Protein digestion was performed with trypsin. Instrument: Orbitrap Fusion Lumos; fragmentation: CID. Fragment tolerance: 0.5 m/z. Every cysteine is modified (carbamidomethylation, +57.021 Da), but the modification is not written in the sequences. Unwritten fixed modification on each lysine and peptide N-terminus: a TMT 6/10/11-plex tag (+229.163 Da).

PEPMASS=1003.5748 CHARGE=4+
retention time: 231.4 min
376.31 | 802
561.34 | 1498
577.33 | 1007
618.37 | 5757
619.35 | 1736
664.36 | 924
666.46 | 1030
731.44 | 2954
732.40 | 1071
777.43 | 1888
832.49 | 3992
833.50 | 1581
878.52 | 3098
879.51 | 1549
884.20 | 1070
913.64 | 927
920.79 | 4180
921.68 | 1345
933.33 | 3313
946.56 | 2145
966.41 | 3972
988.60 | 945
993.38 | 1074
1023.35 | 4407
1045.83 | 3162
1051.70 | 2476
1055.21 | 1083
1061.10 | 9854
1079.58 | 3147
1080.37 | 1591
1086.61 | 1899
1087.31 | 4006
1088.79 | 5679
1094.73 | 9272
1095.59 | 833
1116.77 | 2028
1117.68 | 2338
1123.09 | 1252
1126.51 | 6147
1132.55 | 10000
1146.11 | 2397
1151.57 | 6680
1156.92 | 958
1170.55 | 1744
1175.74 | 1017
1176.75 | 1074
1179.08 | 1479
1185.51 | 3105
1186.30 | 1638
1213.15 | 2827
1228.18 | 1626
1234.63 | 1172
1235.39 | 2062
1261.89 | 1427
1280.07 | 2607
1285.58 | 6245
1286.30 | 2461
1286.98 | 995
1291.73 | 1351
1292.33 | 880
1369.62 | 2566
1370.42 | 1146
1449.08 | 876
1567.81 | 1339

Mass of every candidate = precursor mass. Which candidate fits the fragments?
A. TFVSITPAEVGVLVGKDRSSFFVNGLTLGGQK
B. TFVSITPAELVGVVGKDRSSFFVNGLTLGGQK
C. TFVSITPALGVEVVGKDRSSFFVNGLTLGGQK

Final answer: A, TFVSITPAEVGVLVGKDRSSFFVNGLTLGGQK.

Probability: 99%
Assigned peaks: y1 376.31, y3 561.34, y4 618.37, y5 731.44, y6 832.49, y9 1116.77, y15²⁺ 920.79, y17²⁺ 1156.92, y18²⁺ 1185.51, y19²⁺ 1234.63, y20²⁺ 1291.73, y22²⁺ 1369.62, y23³⁺ 946.56, y26²⁺ 1567.81, b3 577.33, b4 664.36, b5 777.43, b6 878.52, b9 1175.74, b17²⁺ 1086.61, y4 13C 619.35, y5 13C 732.40, y6 13C 833.50, b6 13C 879.51